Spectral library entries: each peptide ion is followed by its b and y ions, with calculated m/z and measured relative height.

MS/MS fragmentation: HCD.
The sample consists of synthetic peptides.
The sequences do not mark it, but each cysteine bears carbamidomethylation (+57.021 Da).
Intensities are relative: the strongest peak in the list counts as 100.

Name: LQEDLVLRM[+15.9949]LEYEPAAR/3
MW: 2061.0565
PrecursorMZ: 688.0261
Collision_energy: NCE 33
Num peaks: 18
175.119 16 y1
207.627 3 y4^2
242.150 52 b2
371.193 3 b3
414.246 53 y4
486.219 5 b4
543.289 10 y5
557.800 2 b9^2
626.311 8 y10^2
682.853 18 y11^2
706.352 30 y6
732.387 20 y12^2
788.929 23 y13^2
835.394 11 y7
846.443 33 y14^2
910.964 100 y15^2
948.479 9 y8
974.993 13 y16^2

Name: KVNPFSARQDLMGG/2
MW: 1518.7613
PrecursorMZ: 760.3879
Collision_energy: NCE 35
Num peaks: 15
133.061 6 y2
228.171 9 b2
264.101 8 y3
342.214 18 b3
572.299 17 b10^2
589.785 3 y11^2
628.841 7 b11^2
694.361 4 b12^2
776.372 5 y7
847.409 9 y8
934.441 25 y9
1081.510 16 y10
1178.562 100 y11
1292.605 40 y12
1391.674 16 y13

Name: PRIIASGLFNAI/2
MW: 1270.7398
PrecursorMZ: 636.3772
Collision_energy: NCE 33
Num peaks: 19
132.102 12 y1
203.139 22 y2
254.161 6 b2
317.182 7 y3
319.703 1 b6^2
348.214 5 b7^2
367.245 3 b3
404.756 10 b8^2
478.290 8 b9^2
480.329 14 b4
535.311 18 b10^2
551.366 15 b5
570.830 39 b11^2
638.398 8 b6
695.420 39 b7
808.504 100 b8
955.572 44 b9
1069.615 21 b10
1140.652 7 b11

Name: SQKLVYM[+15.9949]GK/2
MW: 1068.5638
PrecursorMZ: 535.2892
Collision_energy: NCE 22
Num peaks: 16
147.113 10 y1
204.134 8 y2
216.098 76 b2
344.193 23 b3
351.170 5 y3
427.744 57 y7^2
457.277 35 b4
491.773 11 y8^2
514.233 47 y4
556.345 28 b5
613.301 60 y5
719.409 4 b6
726.385 100 y6
854.480 71 y7
866.444 3 b7
923.466 7 b8

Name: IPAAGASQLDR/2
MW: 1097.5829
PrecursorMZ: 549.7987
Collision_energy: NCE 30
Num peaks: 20
175.119 6 y1
211.144 8 b2
282.181 5 b3
290.146 1 y2
353.218 3 b4
403.230 1 y3
409.212 2 y8^2
410.240 1 b5
444.730 1 y9^2
481.277 1 b6
493.257 100 y10^2
531.289 2 y4
618.321 8 y5
689.358 5 y6
696.367 1 b8
746.379 24 y7
817.416 32 y8
888.453 36 y9
924.479 1 b10
985.506 12 y10

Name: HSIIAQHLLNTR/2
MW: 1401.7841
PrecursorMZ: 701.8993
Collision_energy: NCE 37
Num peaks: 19
175.119 17 y1
225.098 100 b2
276.167 5 y2
338.182 29 b3
390.210 8 y3
451.266 10 b4
503.294 12 y4
522.303 5 b5
533.312 5 y9^2
616.378 20 y5
633.370 7 y11^2
650.362 7 b6
753.437 37 y6
787.421 5 b7
881.495 26 y7
952.532 65 y8
1065.616 54 y9
1178.700 40 y10
1265.732 47 y11

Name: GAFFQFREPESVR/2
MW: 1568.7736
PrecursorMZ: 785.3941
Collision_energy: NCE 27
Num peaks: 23
175.119 64 y1
274.187 5 y2
276.134 29 b3
361.219 60 y3
423.203 13 b4
436.733 2 y7^2
510.267 5 y8^2
551.261 4 b5
574.296 4 y9^2
587.315 100 y5
605.288 4 b10^2
647.831 5 y10^2
648.804 3 b11^2
698.338 12 b12^2
716.357 21 y6
721.365 7 y11^2
756.883 6 y12^2
854.431 12 b7
872.458 3 y7
983.473 58 b8
1209.569 42 b10
1296.601 8 b11
1395.669 27 b12

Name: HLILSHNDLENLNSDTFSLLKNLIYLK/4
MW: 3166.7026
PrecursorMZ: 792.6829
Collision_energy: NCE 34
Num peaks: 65
147.113 26 y1
251.150 69 b2
260.197 25 y2
351.208 13 b6^2
364.234 14 b3
408.230 19 b7^2
423.260 35 y3
446.287 4 y7^2
465.743 100 b8^2
467.249 1 b12^3
477.318 7 b4
502.829 4 y8^2
522.285 23 b9^2
534.274 1 b14^3
536.344 9 y4
559.371 3 y9^2
564.350 8 b5
586.807 32 b10^2
602.887 5 y10^2
606.299 4 b16^3
643.828 40 b11^2
649.428 4 y5
676.421 3 y11^2
700.370 16 b12^2
701.409 6 b6
726.945 5 y12^2
757.392 8 b13^2
763.471 14 y6
800.908 2 b14^2
815.452 2 b7
827.974 8 y14^2
840.434 3 b22^3
868.794 1 y22^3
878.129 2 b23^3
884.996 15 y15^2
891.566 15 y7
897.804 1 y23^3
908.945 5 b16^2
930.479 4 b8
941.538 7 y16^2
973.194 5 y25^3
982.479 1 b17^2
998.559 10 y17^2
1004.650 12 y8
1010.889 1 y26^3
1025.995 2 b18^2
1043.563 3 b9
1063.081 7 y18^2
1082.537 2 b19^2
1117.734 5 y9
1119.623 4 y19^2
1139.079 2 b20^2
1172.606 3 b10
1177.136 2 y20^2
1204.766 10 y10
1234.158 2 y21^2
1260.148 1 b22^2
1286.649 2 b11
1302.687 2 y22^2
1316.690 2 b23^2
1351.835 5 y11
1399.733 2 b12
1452.882 2 y12
1567.909 2 y13
1654.941 2 y14

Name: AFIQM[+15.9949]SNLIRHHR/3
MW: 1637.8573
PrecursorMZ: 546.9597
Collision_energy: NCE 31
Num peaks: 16
175.119 17 y1
219.113 40 b2
225.122 3 y3^2
303.173 2 y4^2
312.178 2 y2
332.197 5 b3
359.715 1 y5^2
449.237 3 y3
460.255 1 b4
473.278 3 y7^2
516.794 21 y8^2
590.312 44 y9^2
654.341 100 y10^2
664.351 2 b11^2
710.883 73 y11^2
784.417 4 y12^2

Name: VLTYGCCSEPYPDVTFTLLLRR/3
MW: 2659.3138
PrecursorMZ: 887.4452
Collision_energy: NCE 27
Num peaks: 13
175.119 7 y1
213.160 35 b2
314.207 23 b3
559.856 9 y9^2
665.896 15 y11^2
795.954 100 y13^2
860.475 23 y14^2
903.991 42 y15^2
984.006 45 y16^2
1064.022 29 y17^2
1092.532 96 y18^2
1174.064 35 y19^2
1224.588 34 y20^2

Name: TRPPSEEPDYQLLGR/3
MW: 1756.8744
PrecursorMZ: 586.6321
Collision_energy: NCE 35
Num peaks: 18
175.119 66 y1
232.140 47 y2
258.156 46 b2
270.150 12 b5^2
334.672 8 b6^2
345.224 72 y3
355.209 9 b3
399.193 16 b7^2
458.309 99 y4
481.259 62 y8^2
539.294 30 b5
668.336 87 b6
749.430 68 y6
750.870 10 y13^2
797.379 100 b7
864.457 35 y7
961.510 60 y8
1009.458 41 b9

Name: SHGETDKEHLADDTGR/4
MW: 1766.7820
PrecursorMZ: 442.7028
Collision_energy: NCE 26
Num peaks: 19
175.119 8 y1
225.098 35 b2
232.140 6 y2
333.188 33 y3
341.149 6 b9^3
378.844 14 b10^3
402.523 15 b11^3
411.162 5 b4
440.865 28 b12^3
448.215 44 y4
479.208 5 b13^3
511.220 100 b9^2
515.238 32 y14^3
560.924 6 y15^3
563.242 66 y5
567.762 7 b10^2
571.283 5 y10^2
634.279 60 y6
747.363 4 y7

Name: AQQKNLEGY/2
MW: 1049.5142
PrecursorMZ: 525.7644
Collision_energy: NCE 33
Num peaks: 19
182.081 100 y1
200.103 52 b2
239.103 91 y2
285.653 1 b5^2
328.162 12 b3
342.195 2 b6^2
362.187 2 y6^2
368.145 4 y3
406.717 1 b7^2
426.217 1 y7^2
435.227 1 b8^2
456.257 4 b4
490.246 1 y8^2
570.299 17 b5
683.383 14 b6
723.367 16 y6
812.426 9 b7
851.426 16 y7
869.448 4 b8